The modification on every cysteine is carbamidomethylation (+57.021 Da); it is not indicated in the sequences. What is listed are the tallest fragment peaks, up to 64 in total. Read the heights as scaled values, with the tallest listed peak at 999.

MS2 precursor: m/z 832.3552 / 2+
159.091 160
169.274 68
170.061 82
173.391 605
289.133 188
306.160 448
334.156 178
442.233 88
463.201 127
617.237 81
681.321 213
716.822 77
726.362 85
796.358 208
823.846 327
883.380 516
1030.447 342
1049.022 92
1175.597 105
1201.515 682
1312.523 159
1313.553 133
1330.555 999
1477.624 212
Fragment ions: 681.321 = y5 | 883.380 = y7 | 1030.447 = y8 | 1201.515 = y10 | 1330.555 = y11 | 1477.624 = y12 | 334.156 = b2 | 463.201 = b3 | 617.237 = b5-NH3 | 306.160 = a2 | 823.846 = precursor-NH3^2 | 159.091 = W immonium
Interpretation: WFEGNFSDYEVDR - very high
Mods: none
Calculated mass: 1662.6951 Da
Cleavages seen: 6 of 12
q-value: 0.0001
Protein match: Energy-dependent translational throttle protein EttA (ettA, A0A0D8FU70)
Location: 535-547
Species: Ferrimicrobium acidiphilum
Neutral mass: 1662.696 Da
Stretches of unproven order: G4-N5, S7-D8, Y9-R13

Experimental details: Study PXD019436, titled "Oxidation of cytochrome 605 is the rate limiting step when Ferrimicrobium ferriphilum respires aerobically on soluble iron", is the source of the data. The specimen is from Ferrimicrobium acidiphilum DSM 19497. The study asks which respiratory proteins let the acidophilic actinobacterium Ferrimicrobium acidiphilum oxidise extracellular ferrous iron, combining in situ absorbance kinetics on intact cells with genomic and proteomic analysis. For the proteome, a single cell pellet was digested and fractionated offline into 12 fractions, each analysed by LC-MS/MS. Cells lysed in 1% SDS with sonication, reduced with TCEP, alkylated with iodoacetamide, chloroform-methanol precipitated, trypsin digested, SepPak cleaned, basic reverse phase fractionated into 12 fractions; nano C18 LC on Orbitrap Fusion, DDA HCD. Conditions of this sample: run type: fraction series; strain: DSM 19497; material: cells; fraction: basic reverse phase fraction 09. Protein digestion was performed with trypsin. Setup: Orbitrap Fusion, HCD.